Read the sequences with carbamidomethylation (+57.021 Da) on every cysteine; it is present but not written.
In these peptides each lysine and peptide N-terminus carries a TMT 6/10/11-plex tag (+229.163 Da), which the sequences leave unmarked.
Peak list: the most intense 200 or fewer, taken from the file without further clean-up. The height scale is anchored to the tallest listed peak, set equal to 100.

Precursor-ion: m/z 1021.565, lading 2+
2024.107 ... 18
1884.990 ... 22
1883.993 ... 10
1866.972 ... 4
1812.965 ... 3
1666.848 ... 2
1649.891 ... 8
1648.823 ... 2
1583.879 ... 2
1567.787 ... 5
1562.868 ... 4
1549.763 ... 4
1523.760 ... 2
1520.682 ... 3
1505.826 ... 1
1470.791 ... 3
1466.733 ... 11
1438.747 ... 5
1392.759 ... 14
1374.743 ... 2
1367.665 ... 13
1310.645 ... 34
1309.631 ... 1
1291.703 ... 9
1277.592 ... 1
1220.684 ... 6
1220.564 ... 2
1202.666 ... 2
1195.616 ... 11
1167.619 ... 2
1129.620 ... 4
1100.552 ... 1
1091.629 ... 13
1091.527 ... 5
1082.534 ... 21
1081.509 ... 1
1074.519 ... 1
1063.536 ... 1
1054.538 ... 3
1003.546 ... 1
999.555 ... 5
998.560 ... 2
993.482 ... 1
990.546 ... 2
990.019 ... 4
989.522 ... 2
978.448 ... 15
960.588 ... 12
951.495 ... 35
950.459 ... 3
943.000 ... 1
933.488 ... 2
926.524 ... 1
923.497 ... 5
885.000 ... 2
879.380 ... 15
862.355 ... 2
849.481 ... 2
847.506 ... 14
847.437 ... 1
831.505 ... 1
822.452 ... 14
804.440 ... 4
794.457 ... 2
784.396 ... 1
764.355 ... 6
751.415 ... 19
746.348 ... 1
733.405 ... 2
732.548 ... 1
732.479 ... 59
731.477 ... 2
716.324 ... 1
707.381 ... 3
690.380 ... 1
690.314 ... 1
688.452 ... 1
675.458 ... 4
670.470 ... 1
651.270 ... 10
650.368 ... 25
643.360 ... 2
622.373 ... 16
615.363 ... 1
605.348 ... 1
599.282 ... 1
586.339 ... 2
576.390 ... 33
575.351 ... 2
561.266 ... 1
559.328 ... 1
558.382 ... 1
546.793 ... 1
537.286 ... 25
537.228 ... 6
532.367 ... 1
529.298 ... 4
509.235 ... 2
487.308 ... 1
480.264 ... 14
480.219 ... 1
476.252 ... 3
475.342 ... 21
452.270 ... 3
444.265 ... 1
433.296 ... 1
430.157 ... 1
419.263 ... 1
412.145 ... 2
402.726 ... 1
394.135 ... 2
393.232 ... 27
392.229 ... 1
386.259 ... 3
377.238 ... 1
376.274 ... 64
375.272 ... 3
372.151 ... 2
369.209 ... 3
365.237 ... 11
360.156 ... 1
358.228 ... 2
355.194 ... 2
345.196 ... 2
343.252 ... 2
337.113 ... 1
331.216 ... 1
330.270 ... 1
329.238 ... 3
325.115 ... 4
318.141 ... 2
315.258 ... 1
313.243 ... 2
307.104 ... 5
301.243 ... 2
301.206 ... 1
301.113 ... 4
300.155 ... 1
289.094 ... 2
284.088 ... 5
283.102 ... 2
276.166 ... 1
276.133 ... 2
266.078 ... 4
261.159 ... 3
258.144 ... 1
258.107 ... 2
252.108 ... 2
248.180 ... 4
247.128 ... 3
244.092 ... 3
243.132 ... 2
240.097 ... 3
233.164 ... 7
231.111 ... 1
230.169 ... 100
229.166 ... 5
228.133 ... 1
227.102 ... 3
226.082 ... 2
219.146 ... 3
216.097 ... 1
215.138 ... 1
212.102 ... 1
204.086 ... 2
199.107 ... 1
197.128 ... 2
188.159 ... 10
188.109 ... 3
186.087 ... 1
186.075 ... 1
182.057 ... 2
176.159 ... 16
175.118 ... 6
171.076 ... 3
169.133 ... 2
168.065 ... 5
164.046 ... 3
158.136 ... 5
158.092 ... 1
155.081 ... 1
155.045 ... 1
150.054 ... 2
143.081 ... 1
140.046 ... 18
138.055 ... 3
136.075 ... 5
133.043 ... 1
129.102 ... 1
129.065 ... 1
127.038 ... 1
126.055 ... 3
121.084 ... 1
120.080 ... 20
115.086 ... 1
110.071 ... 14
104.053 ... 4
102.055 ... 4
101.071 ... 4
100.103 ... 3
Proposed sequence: YSGITAEMLDGVTVK
Conf.: very strong
Also possible: none close
Chemical formula: C85[13C]8H154N18[15N]2O28S
Monoisotopic mass: 2041.1171 Da
Intensity explained: 59%
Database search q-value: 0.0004
Protein match: Exonuclease domain-containing protein (NEMVEDRAFT_v1g100325, A7S0U8)
Residues: 48-62
Organism: Nematostella vectensis
Precursor neutral mass: 2041.115 Da
Peak assignments: 376.27 y1, 475.34 y2, 576.39 y3, 675.46 y4, 732.48 y5, 847.51 y6, 960.59 y7, 1091.63 y8, 1291.70 y10, 1392.76 y11, 1505.83 y12, 1562.87 y13, 1649.89 y14, 393.23 b1, 480.26 b2, 537.29 b3, 650.37 b4, 751.42 b5, 822.45 b6, 951.50 b7, 1082.53 b8, 1195.62 b9, 1310.65 b10, 1367.67 b11, 1466.73 b12, 1567.79 b13, 1666.85 b14, 558.38 y3-H2O, 1202.67 y9-H2O, 1374.74 y11-H2O, 733.41 b5-H2O, 804.44 b6-H2O, 933.49 b7-H2O, 1549.76 b13-H2O, 365.24 a1, 452.27 a2, 622.37 a4, 794.46 a6, 923.50 a7, 1054.54 a8, 1167.62 a9, 1438.75 a12, 197.13 int IT-H2O, 215.14 int IT, 258.14 int SGI, 360.16 int MLD, 102.06 imm. E, 104.05 imm. M, 136.08 imm. Y, 230.17 cleaved tag

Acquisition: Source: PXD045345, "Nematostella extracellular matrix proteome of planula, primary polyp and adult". The sample was prepared from Nematostella vectensis. Sample conditions: material: decellularized mesoglea (extracellular matrix). Proteins were cut into peptides with trypsin. The peptides were measured on Q Exactive.